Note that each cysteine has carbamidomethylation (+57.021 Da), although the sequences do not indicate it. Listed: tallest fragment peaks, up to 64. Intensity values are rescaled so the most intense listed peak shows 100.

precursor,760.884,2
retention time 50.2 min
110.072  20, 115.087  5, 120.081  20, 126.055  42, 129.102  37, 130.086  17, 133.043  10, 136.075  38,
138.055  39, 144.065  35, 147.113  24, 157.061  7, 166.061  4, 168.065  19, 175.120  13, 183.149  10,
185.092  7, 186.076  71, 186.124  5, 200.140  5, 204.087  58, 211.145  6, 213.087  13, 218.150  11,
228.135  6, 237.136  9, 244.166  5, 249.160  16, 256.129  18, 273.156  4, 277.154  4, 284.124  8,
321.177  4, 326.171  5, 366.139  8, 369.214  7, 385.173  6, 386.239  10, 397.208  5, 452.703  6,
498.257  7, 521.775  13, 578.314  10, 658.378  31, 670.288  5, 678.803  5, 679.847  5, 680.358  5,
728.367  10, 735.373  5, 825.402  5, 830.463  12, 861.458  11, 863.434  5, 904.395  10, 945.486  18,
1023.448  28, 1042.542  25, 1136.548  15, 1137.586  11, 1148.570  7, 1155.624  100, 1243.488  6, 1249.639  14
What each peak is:
129.102 → y1-H2O
130.086 → y1-NH3
138.055 → ox HexNAc fragment
144.065 → ox HexNAc fragment
147.113 → y1
168.065 → ox HexNAc-2H2O
183.149 → a2
185.092 → internal PD-CO
186.076 → ox HexNAc-H2O
200.140 → y2-H2O
204.087 → ox HexNAc
211.145 → b2
213.087 → internal PD
218.150 → y2
284.124 → internal PDA
321.177 → y6-NH3^2
326.171 → b3
366.139 → ox HexHexNAc
369.214 → a4
385.173 → internal PDAT
397.208 → b4
498.257 → b5
521.775 → y10^2
578.314 → Y0^2
658.378 → y6
825.402 → b8
830.463 → y8
945.486 → y9
1042.542 → y10
1155.624 → Y0
Best hit: LPDATPTELAK with O-linked sugar of composition HexNAc1Hex1 (+365.132 Da); the site is not settled, probability 90%
Precursor neutral mass: 1519.753 Da

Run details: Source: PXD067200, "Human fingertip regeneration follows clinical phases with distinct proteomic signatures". Taxonomy: Homo sapiens. Recorded for this sample: material: wound fluid; clinical group: fingertip amputation wound; treatment: silicone finger cap. The peptides result from digestion with trypsin. What were the spectra measured on? Q Exactive HF.